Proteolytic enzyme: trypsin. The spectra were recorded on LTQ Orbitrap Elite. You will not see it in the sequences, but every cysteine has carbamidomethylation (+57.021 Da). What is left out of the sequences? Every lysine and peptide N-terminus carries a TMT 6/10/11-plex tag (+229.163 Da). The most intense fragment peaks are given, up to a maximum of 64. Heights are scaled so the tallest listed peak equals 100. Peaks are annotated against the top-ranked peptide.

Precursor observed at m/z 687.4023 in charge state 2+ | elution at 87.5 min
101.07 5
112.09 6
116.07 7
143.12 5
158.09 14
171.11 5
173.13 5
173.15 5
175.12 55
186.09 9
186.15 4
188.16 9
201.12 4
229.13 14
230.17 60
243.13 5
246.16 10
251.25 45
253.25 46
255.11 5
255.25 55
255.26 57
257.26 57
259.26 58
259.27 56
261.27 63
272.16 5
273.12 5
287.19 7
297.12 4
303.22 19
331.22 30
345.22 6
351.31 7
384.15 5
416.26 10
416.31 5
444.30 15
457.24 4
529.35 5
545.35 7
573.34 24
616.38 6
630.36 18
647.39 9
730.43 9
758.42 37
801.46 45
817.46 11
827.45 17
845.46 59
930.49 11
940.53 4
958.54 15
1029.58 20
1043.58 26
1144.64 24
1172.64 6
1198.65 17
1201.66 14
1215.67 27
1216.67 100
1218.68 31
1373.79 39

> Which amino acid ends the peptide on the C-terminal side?
R = arginine.

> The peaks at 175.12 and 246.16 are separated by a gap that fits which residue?
The two peaks differ by 71.04; this matches alanine (A), residue mass 71.04.

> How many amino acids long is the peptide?
A total of 11 residues.

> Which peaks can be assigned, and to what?
175.12 y1, 246.16 y2, 345.22 y3, 416.26 y4, 529.35 y5, 616.38 y6, 801.46 y8, 1043.58 y10, 331.22 b1, 444.30 b2, 573.34 b3, 630.36 b4, 758.42 b5, 845.46 b6, 958.54 b7, 1029.58 b8, 158.09 y1-NH3, 229.13 y2-NH3, 457.24 y9-NH3++, 827.45 b6-H2O, 940.53 b7-H2O, 303.22 a1, 416.31 a2, 545.35 a3, 730.43 a5, 817.46 a6, 1373.79 precursor, 255.11 int. GQS-H2O, 272.16 int. SIA, 273.12 int. GQS, 101.07 Imm-Q, 112.09 Imm-R-NH3, 230.17 cleaved tag

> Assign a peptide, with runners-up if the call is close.
TLEGQSIAVAR, probability 99%

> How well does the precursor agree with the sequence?
theoretical_mz=687.4011; error=+1.7 ppm.